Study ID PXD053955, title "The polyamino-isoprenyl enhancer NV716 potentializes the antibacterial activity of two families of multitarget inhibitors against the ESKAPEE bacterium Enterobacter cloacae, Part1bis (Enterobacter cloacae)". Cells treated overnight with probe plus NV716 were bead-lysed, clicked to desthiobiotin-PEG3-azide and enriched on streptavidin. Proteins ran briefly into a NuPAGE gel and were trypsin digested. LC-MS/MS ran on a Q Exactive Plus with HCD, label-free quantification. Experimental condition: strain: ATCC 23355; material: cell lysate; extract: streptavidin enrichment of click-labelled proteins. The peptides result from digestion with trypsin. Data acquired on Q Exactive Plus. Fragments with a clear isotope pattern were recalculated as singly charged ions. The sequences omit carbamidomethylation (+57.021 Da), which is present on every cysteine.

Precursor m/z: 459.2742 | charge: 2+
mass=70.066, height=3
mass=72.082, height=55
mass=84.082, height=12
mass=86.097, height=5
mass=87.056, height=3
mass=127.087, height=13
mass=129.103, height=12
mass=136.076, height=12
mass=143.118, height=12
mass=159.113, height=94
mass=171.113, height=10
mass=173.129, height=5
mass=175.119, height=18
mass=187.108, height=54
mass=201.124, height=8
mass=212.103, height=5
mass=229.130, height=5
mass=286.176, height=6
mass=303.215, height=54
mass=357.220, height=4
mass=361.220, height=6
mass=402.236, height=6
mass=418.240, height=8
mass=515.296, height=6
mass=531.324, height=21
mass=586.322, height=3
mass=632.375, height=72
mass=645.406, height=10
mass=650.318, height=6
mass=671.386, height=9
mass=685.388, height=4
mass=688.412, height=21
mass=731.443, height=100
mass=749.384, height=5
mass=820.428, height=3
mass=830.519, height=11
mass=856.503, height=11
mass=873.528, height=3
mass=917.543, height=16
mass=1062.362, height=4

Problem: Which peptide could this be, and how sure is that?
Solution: SVVTLDKR - confident

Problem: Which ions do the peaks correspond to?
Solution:
- y1, 175.12
- y2, 303.22
- y3, 418.24
- y4, 531.32
- y5, 632.38
- y6, 731.44
- y7, 830.52
- b2, 187.11
- b3, 286.18
- y6-H2O²⁺, 357.22
- a2, 159.11
- prec, 917.54
- int(VT-CO), 173.13
- int(VT), 201.12
- imm(V), 72.08
- imm(K-NH3), 84.08
- imm(L/I), 86.10

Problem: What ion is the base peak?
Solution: That peak, m/z 731.443, is y6: the last 6 residues (VTLDKR), charge 1+.

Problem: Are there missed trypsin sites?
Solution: 1 missed: after K7.

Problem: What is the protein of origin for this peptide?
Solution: Hydroxyacid dehydrogenase (HWQ14_06310, A0A7H8UBS4), residues 119 to 126.

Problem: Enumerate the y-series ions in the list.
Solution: y1, y2, y3, y4, y5, y6 and y7.